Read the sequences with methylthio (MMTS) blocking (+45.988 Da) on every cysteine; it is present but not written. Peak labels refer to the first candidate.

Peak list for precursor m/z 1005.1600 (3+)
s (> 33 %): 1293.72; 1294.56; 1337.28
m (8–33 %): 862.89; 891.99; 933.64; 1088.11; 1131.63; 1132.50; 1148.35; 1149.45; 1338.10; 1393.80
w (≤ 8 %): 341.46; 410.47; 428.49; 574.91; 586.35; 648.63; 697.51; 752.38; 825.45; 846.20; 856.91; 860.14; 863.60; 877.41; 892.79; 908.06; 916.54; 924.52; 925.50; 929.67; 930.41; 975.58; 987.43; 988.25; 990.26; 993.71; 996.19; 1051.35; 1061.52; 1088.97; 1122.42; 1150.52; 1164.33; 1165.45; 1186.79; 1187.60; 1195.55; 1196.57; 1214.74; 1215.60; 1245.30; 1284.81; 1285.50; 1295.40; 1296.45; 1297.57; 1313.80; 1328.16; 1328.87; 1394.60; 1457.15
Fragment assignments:
| m/z | ion |
|---|---|
| 586.35 | y6 |
| 877.41 | y8 |
| 1148.35 | y11 |
| 925.50 | y17^2 |
| 1088.11 | y20^2 |
| 1131.63 | y21^2 |
| 1195.55 | y22^2 |
| 1293.72 | y24^2 |
| 862.89 | y24^3 |
| 1337.28 | y25^2 |
| 891.99 | y25^3 |
| 1393.80 | y26^2 |
| 752.38 | b7 |
| 933.64 | b17^2 |
| 1214.74 | b22^2 |
| 1313.80 | b24^2 |
| 1122.42 | y21-H2O^2 |
| 1149.45 | y11 M+1 |
Rank 1: LNISPVQSPEVGHSSWFPSSYQPTPSGK (prob. 99%)
Calculated monoisotopic mass: 3012.4618 Da; Precursor mass error: -1.2 ppm; Share of listed intensity explained: 56%; Cleavages seen: 11 of 27; Protein's organism: Bemisia tabaci; Observed mass: 3012.458 Da

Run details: The sample was taken from Bemisia tabaci. Experimental condition: material: whole adult insects; medium: cotton seedlings. Digestion enzyme: trypsin. The instrument in this experiment was LTQ Orbitrap Velos. Low-resolution MS/MS; allow 0.5 m/z on fragment masses.